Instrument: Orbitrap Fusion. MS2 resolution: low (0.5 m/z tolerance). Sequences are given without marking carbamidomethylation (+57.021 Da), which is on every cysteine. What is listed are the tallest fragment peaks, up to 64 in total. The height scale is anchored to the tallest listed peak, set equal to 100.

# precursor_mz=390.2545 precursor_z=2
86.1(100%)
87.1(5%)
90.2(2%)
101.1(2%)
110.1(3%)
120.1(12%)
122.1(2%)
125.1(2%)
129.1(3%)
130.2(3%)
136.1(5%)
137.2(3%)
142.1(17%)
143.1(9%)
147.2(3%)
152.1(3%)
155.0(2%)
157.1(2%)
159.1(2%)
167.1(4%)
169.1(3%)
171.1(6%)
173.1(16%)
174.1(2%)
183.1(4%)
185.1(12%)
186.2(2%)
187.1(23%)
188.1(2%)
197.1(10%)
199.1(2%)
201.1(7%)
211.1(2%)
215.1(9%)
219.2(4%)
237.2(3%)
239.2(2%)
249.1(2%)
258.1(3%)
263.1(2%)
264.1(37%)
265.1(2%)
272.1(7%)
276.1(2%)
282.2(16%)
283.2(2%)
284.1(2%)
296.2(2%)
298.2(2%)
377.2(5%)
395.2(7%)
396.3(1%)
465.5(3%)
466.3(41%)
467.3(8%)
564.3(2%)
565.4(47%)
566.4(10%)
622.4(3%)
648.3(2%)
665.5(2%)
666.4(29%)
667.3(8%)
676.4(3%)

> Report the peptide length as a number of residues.
Residues: 7.

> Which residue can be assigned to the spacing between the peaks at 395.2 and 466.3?
Difference 71.1, in line with alanine (A) (residue mass 71.0).

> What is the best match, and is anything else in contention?
ITVALPR(+10)
Reliability: firm, 99%

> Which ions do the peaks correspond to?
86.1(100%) [none]
87.1(5%) [none]
90.2(2%) [none]
101.1(2%) [none]
110.1(3%) [none]
120.1(12%) [none]
122.1(2%) [none]
125.1(2%) [none]
129.1(3%) [none]
130.2(3%) [none]
136.1(5%) [none]
137.2(3%) [none]
142.1(17%) [none]
143.1(9%) [none]
147.2(3%) [none]
152.1(3%) [none]
155.0(2%) [none]
157.1(2%) [none]
159.1(2%) [none]
167.1(4%) [y1-H2O]
169.1(3%) [none]
171.1(6%) [none]
173.1(16%) [none]
174.1(2%) [none]
183.1(4%) [none]
185.1(12%) [y1]
186.2(2%) [none]
187.1(23%) [a2]
188.1(2%) [none]
197.1(10%) [b2-H2O]
199.1(2%) [none]
201.1(7%) [none]
211.1(2%) [none]
215.1(9%) [b2]
219.2(4%) [none]
237.2(3%) [none]
239.2(2%) [none]
249.1(2%) [none]
258.1(3%) [none]
263.1(2%) [none]
264.1(37%) [y2-H2O]
265.1(2%) [none]
272.1(7%) [none]
276.1(2%) [none]
282.2(16%) [y2]
283.2(2%) [none]
284.1(2%) [none]
296.2(2%) [b3-H2O]
298.2(2%) [none]
377.2(5%) [y3-H2O]
395.2(7%) [y3]
396.3(1%) [y3 isotope]
465.5(3%) [none]
466.3(41%) [y4]
467.3(8%) [y4 isotope]
564.3(2%) [none]
565.4(47%) [y5]
566.4(10%) [y5 isotope]
622.4(3%) [none]
648.3(2%) [y6-H2O]
665.5(2%) [none]
666.4(29%) [y6]
667.3(8%) [y6 isotope]
676.4(3%) [none]